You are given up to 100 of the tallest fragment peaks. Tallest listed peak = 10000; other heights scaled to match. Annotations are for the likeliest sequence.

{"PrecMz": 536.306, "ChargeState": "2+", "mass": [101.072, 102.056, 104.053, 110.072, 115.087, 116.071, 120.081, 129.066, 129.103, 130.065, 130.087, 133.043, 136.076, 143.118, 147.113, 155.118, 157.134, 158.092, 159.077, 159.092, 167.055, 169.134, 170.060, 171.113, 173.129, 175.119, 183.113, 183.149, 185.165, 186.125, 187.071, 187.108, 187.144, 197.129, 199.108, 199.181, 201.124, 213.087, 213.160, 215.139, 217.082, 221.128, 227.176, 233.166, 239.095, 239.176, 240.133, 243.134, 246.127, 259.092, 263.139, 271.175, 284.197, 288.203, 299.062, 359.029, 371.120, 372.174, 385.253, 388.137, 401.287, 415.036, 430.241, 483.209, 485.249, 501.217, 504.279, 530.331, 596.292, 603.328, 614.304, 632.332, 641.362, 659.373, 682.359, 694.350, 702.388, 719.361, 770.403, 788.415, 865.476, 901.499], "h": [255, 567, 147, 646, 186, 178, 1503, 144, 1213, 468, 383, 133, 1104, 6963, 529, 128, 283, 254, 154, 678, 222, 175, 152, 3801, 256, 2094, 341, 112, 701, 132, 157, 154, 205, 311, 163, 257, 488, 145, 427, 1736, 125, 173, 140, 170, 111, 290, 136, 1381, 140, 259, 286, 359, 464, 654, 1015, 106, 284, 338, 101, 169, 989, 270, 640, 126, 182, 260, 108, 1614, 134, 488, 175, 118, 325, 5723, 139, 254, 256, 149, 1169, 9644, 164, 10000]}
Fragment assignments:
175.119,y1 +R
288.203,y2 +L
401.287,y3 +L
530.331,y4 +E
659.373,y5 +E
788.415,y6 +E
901.499,y7 +I
171.113,b2 +AV
284.197,b3 +I
158.092,y1-17
271.175,y2-17
641.362,y5-18
770.403,y6-18
143.118,a2
185.165,int VI-28
199.181,int LL-28
213.160,int VI
215.139,int IE-28
227.176,int LL
243.134,int IE
259.092,int EE
372.174,int IEE
388.137,int EEE
501.217,int IEEE
102.056,Imm-E
Candidates, best first:
  AVIEEELLR: 99%
Modifications: none
Intensity explained: 74%
Bond coverage: 7 of 8
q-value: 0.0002
Protein match: ATP-dependent DEAD/H RNA helicase, putative (Tb03.48O8.220, Q582X2)
Location: 116-124
Organism: Trypanosoma brucei
Measured neutral mass: 1070.597 Da
Stretches of unproven order: A1-V2

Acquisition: The sample originates from Trypanosoma brucei. Conditions of this sample: material: cells; time: bloodstream form. Enzyme used for proteolysis: trypsin. Data were collected on Q Exactive. Fragments with a clear isotope pattern were recalculated as singly charged ions.